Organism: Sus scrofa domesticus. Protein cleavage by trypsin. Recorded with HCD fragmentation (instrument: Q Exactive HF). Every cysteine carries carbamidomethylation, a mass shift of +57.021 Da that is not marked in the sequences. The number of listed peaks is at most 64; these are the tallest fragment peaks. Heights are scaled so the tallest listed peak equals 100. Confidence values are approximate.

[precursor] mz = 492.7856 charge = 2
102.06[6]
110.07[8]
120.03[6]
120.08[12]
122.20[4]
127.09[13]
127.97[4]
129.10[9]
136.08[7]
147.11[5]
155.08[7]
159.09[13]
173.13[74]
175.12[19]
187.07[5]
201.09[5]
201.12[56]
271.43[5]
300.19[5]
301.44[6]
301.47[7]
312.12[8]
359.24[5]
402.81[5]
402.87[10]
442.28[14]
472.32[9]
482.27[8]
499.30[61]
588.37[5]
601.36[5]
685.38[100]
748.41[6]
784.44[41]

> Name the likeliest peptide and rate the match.
SLVWGPGLR (99%)

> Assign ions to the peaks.
127.09 int GP-CO, 155.08 int GP, 159.09 immonium W, 173.13 a2, 175.12 y1, 201.12 b2, 300.19 b3, 442.28 y4, 482.27 y5-NH3, 499.30 y5, 685.38 y6, 784.44 y7